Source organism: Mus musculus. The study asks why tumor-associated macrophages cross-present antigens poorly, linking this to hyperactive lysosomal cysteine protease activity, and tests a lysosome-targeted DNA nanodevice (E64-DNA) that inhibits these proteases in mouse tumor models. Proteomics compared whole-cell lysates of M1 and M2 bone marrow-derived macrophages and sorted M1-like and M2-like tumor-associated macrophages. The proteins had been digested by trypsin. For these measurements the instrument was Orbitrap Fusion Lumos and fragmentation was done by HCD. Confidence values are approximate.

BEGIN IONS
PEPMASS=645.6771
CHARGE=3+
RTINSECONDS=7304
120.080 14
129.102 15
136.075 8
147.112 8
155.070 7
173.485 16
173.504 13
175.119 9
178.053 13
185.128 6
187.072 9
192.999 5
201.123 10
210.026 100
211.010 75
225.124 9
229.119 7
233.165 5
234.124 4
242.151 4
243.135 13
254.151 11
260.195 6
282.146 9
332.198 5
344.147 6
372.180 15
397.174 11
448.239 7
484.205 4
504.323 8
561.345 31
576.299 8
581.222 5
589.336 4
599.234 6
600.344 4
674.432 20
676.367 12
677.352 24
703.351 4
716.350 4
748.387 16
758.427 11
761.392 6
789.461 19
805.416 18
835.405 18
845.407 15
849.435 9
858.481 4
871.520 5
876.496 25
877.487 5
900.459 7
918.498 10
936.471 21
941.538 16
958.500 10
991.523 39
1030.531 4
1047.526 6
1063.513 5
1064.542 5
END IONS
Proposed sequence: IKNLSAMLQSTATQLC[+57.0215]R [0.90]
Modified residues: carbamidomethylation on C16; Elemental formula: C80H143N25O26S2; Calculated monoisotopic mass: 1934.0078 Da; Precursor error: +0.9 ppm; Explained intensity: 14%; Bonds covered: 9 of 16; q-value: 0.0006; Precursor neutral mass: 1934.009 Da
Fragment matches:
  175.119 y1
  448.239 y3
  576.299 y4
  677.352 y5
  748.387 y6
  849.435 y7
  936.471 y8
  1064.542 y9
  758.427 b7
  871.520 b8